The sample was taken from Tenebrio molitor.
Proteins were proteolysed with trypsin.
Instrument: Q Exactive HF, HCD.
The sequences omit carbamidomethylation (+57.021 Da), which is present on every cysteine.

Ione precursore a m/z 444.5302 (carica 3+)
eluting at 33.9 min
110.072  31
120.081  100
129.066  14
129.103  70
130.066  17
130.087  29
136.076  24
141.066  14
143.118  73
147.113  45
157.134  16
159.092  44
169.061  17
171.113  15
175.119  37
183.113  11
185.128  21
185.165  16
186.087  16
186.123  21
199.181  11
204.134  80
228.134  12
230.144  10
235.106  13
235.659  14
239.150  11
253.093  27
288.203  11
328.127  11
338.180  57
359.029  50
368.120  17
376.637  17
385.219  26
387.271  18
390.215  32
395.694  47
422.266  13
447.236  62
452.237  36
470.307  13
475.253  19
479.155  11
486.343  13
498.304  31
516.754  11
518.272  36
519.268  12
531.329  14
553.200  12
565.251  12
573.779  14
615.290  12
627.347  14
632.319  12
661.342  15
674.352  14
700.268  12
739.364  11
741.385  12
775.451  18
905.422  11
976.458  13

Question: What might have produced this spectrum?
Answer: GQDHDFNAGWGK, 99%

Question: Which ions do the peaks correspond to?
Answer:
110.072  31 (imm. H)
120.081  100 (imm. F)
129.066  14 (unassigned)
129.103  70 (y1-18)
130.066  17 (unassigned)
130.087  29 (y1-17)
136.076  24 (unassigned)
141.066  14 (unassigned)
143.118  73 (unassigned)
147.113  45 (y1)
157.134  16 (unassigned)
159.092  44 (imm. W)
169.061  17 (b2-17)
171.113  15 (unassigned)
175.119  37 (unassigned)
183.113  11 (unassigned)
185.128  21 (unassigned)
185.165  16 (unassigned)
186.087  16 (b2)
186.123  21 (y2-18)
199.181  11 (unassigned)
204.134  80 (y2)
228.134  12 (unassigned)
230.144  10 (unassigned)
235.106  13 (unassigned)
235.659  14 (unassigned)
239.150  11 (unassigned)
253.093  27 (unassigned)
288.203  11 (unassigned)
328.127  11 (unassigned)
338.180  57 (unassigned)
359.029  50 (unassigned)
368.120  17 (internal DHD)
376.637  17 (unassigned)
385.219  26 (unassigned)
387.271  18 (unassigned)
390.215  32 (y3)
395.694  47 (unassigned)
422.266  13 (unassigned)
447.236  62 (y4)
452.237  36 (unassigned)
470.307  13 (unassigned)
475.253  19 (unassigned)
479.155  11 (unassigned)
486.343  13 (unassigned)
498.304  31 (unassigned)
516.754  11 (unassigned)
518.272  36 (y5)
519.268  12 (unassigned)
531.329  14 (unassigned)
553.200  12 (b5)
565.251  12 (unassigned)
573.779  14 (unassigned)
615.290  12 (y6-17)
627.347  14 (unassigned)
632.319  12 (y6)
661.342  15 (unassigned)
674.352  14 (unassigned)
700.268  12 (b6)
739.364  11 (unassigned)
741.385  12 (unassigned)
775.451  18 (unassigned)
905.422  11 (unassigned)
976.458  13 (unassigned)